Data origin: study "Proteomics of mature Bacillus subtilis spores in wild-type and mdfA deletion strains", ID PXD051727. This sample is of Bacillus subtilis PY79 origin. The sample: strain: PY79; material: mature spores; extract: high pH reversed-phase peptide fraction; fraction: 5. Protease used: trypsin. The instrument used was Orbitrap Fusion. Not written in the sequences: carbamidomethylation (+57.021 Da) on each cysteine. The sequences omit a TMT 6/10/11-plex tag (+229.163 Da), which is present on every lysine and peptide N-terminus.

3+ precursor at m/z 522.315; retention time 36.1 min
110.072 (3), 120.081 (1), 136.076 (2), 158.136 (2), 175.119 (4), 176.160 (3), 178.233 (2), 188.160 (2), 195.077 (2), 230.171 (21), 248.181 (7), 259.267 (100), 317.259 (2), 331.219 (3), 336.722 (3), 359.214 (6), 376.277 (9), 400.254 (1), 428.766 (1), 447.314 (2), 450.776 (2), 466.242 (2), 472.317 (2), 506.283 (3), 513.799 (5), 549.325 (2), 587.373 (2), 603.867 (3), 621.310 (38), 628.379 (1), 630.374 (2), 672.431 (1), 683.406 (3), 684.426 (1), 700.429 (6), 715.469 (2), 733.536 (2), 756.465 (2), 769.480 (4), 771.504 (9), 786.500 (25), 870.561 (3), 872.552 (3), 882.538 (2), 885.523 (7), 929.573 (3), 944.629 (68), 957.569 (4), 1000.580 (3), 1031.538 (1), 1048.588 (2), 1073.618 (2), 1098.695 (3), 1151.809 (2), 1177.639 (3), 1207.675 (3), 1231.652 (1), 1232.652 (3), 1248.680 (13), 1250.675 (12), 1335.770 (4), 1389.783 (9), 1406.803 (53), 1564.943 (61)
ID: EFDPNKK
Probability: 0.98
Calculated monoisotopic mass: 1563.9229 Da
From protein: Putative NAD(P)H nitroreductase YfkO (yfkO, O34475)
Organism: Bacillus subtilis
Neutral mass: 1563.923 Da
Ion assignments: {"376.277": "y1", "733.536": "y2", "944.629": "y4", "603.867": "y6++", "359.214": "b1", "506.283": "b2", "621.310": "b3", "331.219": "a1", "1564.943": "parent", "120.081": "F immonium", "230.171": "intact tag"}